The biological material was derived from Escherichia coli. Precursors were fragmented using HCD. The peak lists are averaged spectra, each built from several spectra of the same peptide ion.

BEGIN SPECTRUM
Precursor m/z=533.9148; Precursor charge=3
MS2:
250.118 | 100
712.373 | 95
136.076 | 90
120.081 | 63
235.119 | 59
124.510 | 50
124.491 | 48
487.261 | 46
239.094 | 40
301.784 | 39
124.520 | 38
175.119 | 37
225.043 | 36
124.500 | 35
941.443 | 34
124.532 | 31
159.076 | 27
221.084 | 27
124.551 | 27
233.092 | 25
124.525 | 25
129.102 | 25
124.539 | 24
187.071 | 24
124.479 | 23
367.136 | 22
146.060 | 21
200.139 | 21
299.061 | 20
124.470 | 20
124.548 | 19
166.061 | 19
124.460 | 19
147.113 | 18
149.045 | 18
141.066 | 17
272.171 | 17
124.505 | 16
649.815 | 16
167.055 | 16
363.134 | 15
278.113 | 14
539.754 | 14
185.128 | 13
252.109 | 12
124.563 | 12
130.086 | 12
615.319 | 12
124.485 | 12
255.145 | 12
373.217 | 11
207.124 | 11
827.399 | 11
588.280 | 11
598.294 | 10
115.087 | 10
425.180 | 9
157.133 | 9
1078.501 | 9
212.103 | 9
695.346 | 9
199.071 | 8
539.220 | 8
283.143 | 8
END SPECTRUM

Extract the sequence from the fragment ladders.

From precursor m/z 533.9148 and charge 3+, the neutral mass comes to 1598.723 Da.

y ions: C-terminus first, starting mass water plus a proton (19.018):
y1 175.119: +156.101 = R
y2 272.171: +97.052 = P
y3 373.217: +101.046 = T
y4 487.261: +114.044 = N
y5 615.319: +128.058 = Q
y6 712.373: +97.054 = P
y7 827.399: +115.026 = D
y8 941.443: +114.044 = N
y9 1078.501: +137.058 = H
What is left from the last y ion to MH+: 521.23 = a stretch of undetermined residues

b series from the N-terminal end, starting value H+ (1.007):
b2 278.113: +277.106 = a gap that may be N + Y (this step gives no order)
b3 425.180: +147.067 = F

The complement of y 1078.501 lies 97.06 from b 425.180: P

From these steps alone: (277.106 Da)FPHNDPQNTPR.

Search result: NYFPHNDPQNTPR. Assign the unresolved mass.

The gap of 277.106 is NY, calculated 277.106.
Total: 1598.723 Da calculated, 1598.723 Da from the precursor.

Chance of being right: 99%
Annotation:
120.081	immonium F
136.076	immonium Y
175.119	y1
250.118	a2
255.145	y2-17
272.171	y2
278.113	b2
367.136	HND internal
373.217	y3
425.180	b3
487.261	y4
539.754	y9^2
588.280	y10^2
598.294	y5-17
615.319	y5
695.346	y6-17
712.373	y6
827.399	y7
941.443	y8
1078.501	y9